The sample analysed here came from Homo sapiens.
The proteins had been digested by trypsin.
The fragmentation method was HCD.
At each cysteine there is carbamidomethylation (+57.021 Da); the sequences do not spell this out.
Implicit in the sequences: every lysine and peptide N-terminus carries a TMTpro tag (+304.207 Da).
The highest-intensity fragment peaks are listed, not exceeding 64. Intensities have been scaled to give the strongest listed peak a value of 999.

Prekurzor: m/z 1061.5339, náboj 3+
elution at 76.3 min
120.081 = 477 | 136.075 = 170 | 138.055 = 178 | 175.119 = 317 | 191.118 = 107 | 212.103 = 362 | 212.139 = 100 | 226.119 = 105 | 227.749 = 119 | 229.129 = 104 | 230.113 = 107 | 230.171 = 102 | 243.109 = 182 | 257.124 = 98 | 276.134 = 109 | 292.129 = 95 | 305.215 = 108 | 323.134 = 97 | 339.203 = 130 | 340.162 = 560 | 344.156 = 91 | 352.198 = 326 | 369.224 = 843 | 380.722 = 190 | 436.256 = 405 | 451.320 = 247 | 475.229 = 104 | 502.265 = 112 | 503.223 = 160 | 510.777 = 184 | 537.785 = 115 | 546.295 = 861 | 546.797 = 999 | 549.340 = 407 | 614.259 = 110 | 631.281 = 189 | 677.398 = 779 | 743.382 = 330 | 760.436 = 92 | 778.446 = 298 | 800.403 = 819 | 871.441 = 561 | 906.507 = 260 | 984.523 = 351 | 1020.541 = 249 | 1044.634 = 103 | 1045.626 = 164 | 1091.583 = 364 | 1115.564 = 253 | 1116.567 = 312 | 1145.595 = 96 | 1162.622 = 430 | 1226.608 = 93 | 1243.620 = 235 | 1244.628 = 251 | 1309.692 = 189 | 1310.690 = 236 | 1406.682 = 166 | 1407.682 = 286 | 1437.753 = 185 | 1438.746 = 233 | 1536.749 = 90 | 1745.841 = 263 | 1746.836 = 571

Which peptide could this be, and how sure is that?
MLQTQNAAFQPNQYQMLAGPGGYPPR (0.99)

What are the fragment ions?
imm. F at 120.081, imm. Y at 136.075, y1+ at 175.119, internal PN at 212.103, internal QP at 226.119, internal QT at 230.113, internal QN at 243.109, internal NAA at 257.124, internal FQ at 276.134, internal QY at 292.129, cleaved tag at 305.215, internal LAGP at 339.203, internal QPN at 340.162, internal TQN at 344.156, y3-NH3+ at 352.198, y3+ at 369.224, b1+ at 436.256, internal PNQY at 503.223, b2+ at 549.340, internal PNQYQ at 631.281, b3+ at 677.398, y7+ at 743.382, b4-H2O+ at 760.436, b4+ at 778.446, y8+ at 800.403, y9+ at 871.441, b5+ at 906.507, y10+ at 984.523, b6+ at 1020.541, b7+ at 1091.583, y11+ at 1115.564, y11+ iso1 at 1116.567, b8-NH3+ at 1145.595, b8+ at 1162.622, y12-NH3+ at 1226.608, y12+ at 1243.620, y12+ iso1 at 1244.628, b9+ at 1309.692, b9+ iso1 at 1310.690, y13+ at 1406.682, b10+ at 1437.753, b10+ iso1 at 1438.746, y16+ at 1745.841

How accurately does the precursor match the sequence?
The error is +1.2 ppm, given a calculated m/z of 1061.5327.